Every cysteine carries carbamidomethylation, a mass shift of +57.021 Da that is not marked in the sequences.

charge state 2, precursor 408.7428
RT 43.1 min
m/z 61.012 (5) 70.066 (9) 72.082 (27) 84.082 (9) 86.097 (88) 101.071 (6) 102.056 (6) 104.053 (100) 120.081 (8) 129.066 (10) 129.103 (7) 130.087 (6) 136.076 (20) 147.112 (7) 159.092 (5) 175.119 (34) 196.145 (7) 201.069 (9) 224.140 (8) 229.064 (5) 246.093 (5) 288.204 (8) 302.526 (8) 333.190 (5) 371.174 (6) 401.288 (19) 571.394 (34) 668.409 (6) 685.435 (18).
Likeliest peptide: MNGLLLR, probability 98%
Mods: none
Theoretical neutral mass: 815.4687 Da
Mass error: +2.8 ppm
Backbone bonds with an ion: 5 of 6
Order taken from the database: G3-L4
What each peak is:
104.053: immonium M
86.097: immonium L/I
175.119: y1
571.394: y5
401.288: y3
685.435: y6
288.204: y2
668.409: y6-NH3
229.064: b2-NH3
246.093: b2

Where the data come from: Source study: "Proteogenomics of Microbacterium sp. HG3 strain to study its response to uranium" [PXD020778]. The sample derives from Microbacterium sp. The sample: strain: HG3. The protease used was trypsin. Recorded on Q Exactive HF.